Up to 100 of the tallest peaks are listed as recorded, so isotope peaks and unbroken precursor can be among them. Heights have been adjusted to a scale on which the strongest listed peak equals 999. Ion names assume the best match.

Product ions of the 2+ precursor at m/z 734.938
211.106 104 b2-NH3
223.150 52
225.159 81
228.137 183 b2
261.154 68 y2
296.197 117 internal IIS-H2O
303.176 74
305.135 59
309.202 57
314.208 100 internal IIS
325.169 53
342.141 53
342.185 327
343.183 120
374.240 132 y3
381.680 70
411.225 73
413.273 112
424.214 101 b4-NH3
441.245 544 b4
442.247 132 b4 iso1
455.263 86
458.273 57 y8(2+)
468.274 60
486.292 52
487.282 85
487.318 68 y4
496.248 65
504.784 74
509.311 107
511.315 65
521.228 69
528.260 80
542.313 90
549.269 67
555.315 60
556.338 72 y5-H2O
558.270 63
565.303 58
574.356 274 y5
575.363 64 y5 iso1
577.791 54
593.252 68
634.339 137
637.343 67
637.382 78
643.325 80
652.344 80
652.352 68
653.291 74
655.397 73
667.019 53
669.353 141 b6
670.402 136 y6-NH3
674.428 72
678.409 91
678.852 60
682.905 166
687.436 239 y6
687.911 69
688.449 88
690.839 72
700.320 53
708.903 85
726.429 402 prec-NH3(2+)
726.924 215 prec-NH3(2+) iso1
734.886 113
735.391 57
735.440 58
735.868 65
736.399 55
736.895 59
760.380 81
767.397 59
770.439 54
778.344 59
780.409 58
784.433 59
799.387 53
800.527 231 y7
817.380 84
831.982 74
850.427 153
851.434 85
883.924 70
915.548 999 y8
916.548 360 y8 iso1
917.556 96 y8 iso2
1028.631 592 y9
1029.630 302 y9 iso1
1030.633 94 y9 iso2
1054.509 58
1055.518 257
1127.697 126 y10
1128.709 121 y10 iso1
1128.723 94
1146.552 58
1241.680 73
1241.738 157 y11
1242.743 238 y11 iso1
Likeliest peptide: NLNVLDIISLINK
Chance of being right: 0.99
Modifications: none; Formula: C66H117N17O20; Theoretical neutral mass: 1467.8661 Da; Backbone bonds with an ion: 10 of 12; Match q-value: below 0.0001

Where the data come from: Derived from Flavobacterium sp. F52. Conditions of this sample: strain: DSM2064 (UW101); material: whole cells; medium: minimal A medium with xyloglucan. The digesting enzyme was trypsin. Spectra from Orbitrap Fusion.